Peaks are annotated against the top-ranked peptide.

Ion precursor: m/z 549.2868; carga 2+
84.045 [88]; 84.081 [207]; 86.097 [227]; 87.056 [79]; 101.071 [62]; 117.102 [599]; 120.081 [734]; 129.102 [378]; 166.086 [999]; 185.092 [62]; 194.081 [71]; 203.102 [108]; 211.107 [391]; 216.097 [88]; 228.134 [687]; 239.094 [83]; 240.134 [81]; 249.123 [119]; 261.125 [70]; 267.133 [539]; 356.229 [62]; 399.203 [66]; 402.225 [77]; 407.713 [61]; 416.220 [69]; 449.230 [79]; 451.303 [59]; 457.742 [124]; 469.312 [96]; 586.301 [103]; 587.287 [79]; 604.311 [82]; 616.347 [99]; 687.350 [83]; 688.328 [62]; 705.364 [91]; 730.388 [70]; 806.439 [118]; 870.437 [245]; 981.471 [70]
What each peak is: 84.045 immonium Q-NH3, 84.081 immonium K-NH3, 86.097 immonium L/I, 87.056 immonium N, 101.071 immonium Q, 120.081 immonium F, 166.086 y(1), 185.092 internal TT-H2O, 203.102 internal TT, 211.107 b(2)-NH3, 216.097 internal NT, 228.134 b(2), 249.123 y(2)-H2O, 261.125 internal LM(ox), 267.133 y(2), 356.229 b(3), 407.713 b(7)-NH3²⁺, 416.220 b(7)²⁺, 451.303 b(4)-H2O, 457.742 b(8)-H2O²⁺, 469.312 b(4), 616.347 b(5), 730.388 b(6), 806.439 y(7)-CH4SO, 870.437 y(7), 981.471 y(8)-NH3
Best candidate: VQKLM(ox)NTTF [99%]
Formula: C48H80N12O15S
Error: +0.3 ppm
Intensity explained: 74%
Backbone bonds with an ion: 7 of 8
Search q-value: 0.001
Precursor neutral mass: 1096.559 Da
Stretches of unproven order: V1-Q2

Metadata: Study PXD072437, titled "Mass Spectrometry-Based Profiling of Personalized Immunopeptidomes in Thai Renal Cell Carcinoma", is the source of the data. The sample was obtained from Homo sapiens. A protease was not used on the sample before the peptides were measured. Acquisition was done on Q Exactive HF.